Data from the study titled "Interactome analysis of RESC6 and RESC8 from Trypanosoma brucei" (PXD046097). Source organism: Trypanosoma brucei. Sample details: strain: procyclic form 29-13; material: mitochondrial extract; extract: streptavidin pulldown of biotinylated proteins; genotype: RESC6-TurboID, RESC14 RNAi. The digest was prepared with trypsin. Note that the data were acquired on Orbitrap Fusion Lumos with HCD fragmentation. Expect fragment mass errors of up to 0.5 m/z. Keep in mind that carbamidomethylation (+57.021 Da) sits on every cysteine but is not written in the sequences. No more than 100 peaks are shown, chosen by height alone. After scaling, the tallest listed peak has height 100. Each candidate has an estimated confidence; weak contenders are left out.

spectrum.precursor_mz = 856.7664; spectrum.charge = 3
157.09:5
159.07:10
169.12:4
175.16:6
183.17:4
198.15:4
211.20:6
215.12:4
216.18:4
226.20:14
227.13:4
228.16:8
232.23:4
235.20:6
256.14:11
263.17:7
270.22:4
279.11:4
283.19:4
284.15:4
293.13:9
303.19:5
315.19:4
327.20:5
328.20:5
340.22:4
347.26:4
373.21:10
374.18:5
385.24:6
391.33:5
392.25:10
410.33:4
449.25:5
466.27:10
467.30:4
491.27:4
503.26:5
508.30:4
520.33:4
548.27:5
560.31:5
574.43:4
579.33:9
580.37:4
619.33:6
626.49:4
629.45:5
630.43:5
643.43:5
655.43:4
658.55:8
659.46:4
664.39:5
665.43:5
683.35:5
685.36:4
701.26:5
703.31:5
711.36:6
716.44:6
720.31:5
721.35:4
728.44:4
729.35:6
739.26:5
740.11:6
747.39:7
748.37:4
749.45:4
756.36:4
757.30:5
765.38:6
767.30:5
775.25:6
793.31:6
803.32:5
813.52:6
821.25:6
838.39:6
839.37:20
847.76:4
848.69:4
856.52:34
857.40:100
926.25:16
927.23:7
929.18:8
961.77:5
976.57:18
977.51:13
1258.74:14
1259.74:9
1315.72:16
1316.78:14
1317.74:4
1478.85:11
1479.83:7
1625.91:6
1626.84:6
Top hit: GVVYEVAPQFYGPGQPYHIYAGR [99%]
Calculated monoisotopic mass: 2567.2597 Da
Residues whose order the peaks leave open: G1-V2, Y4-E5, P8-Q9, P13-Q15, P16-Y17
Ions assigned:
175.16	y1
232.23	y2
303.19	y3
466.27	y4
579.33	y5
716.44	y6
976.57	y8
1258.74	y11
1315.72	y12
658.55	y12^2
1478.85	y13
740.11	y13^2
1625.91	y14
813.52	y14^2
926.25	y16^2
961.77	y17^2
157.09	b2
256.14	b3
548.27	b5
215.12	y2-NH3
449.25	y4-NH3
629.45	b6-H2O
228.16	a3
391.33	a4
520.33	a5
467.30	y4+i
580.37	y5+i
977.51	y8+i
1259.74	y11+i
1316.78	y12+i
1479.83	y13+i
1626.84	y14+i